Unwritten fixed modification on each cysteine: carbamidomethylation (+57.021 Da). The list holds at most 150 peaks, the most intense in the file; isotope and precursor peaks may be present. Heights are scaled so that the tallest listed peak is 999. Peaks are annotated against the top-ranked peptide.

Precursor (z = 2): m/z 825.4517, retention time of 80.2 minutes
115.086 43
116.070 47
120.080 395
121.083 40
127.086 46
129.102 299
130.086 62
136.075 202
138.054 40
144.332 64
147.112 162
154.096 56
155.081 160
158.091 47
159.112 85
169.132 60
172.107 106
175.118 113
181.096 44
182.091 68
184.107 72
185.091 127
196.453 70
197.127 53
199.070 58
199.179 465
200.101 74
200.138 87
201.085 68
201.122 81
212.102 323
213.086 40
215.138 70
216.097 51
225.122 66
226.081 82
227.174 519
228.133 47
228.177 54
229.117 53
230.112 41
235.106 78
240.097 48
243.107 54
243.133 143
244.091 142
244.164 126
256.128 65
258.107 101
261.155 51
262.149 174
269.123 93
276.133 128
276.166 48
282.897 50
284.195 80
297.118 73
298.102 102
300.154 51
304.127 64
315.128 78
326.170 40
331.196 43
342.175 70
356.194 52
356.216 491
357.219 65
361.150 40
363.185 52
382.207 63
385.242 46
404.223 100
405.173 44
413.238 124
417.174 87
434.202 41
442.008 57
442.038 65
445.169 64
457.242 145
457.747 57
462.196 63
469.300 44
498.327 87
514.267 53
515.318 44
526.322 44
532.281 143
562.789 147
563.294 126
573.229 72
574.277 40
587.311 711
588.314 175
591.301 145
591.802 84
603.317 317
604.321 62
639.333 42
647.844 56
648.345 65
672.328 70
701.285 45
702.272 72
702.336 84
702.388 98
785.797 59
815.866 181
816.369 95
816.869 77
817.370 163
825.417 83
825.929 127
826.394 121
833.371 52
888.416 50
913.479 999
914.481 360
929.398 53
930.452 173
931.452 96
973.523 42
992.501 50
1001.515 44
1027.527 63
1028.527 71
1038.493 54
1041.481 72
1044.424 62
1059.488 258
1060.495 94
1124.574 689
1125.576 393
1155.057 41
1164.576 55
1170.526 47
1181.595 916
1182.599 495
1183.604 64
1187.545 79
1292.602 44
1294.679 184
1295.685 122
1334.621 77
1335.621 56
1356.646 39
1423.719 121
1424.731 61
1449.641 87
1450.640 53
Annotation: 127.086 [int(GP-CO)]; 155.081 [int(GP)]; 158.091 [y1-NH3+]; 172.107 [int(AQ-CO)]; 175.118 [y1+]; 184.107 [int(PN-CO)]; 199.179 [a2+]; 200.101 [int(AQ)]; 212.102 [int(PN)]; 215.138 [int(LE-CO)]; 225.122 [int(LE-H2O)]; 227.174 [b2+]; 228.177 [b2+ isotope]; 230.112 [int(QT)]; 243.133 [int(LE)]; 269.123 [int(GPN)]; 276.166 [y2+]; 300.154 [int(ELG)]; 356.216 [b3+]; 357.219 [b3+ isotope]; 382.207 [int(LGPN)]; 404.223 [y3+]; 413.238 [int(LELG)]; 457.242 [y8++]; 457.747 [y8++ isotope]; 469.300 [b4+]; 498.327 [a5+]; 514.267 [y9++]; 526.322 [b5+]; 532.281 [y4+]; 562.789 [y10++]; 563.294 [y10++ isotope]; 591.301 [y11++]; 591.802 [y11++ isotope]; 603.317 [y5+]; 604.321 [y5+ isotope]; 639.333 [y12-NH3++]; 647.844 [y12++]; 648.345 [y12++ isotope]; 702.388 [y6+]; 913.479 [y8+]; 914.481 [y8+ isotope]; 1027.527 [y9+]; 1028.527 [y9+ isotope]; 1124.574 [y10+]; 1125.576 [y10+ isotope]; 1164.576 [y11-NH3+]; 1181.595 [y11+]; 1182.599 [y11+ isotope]; 1183.604 [y11+ 2nd isotope]; 1294.679 [y12+]; 1295.685 [y12+ isotope]; 1423.719 [y13+]; 1424.731 [y13+ isotope]
Candidate: LLELGPNPNVAQQTR [0.99]
PTMs: none
Mass error: -0.5 ppm
Explained intensity: 53%
Cleavages seen: 12 of 14
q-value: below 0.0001
Measured neutral mass: 1648.889 Da
Residues the ladder does not order: P8-N9

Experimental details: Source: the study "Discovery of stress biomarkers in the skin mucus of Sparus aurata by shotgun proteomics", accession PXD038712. Sampled organism(s): Sparus aurata. Sample details: material: skin mucus; treatment: hypoxia. The digest was prepared with trypsin. Data were collected on Q Exactive.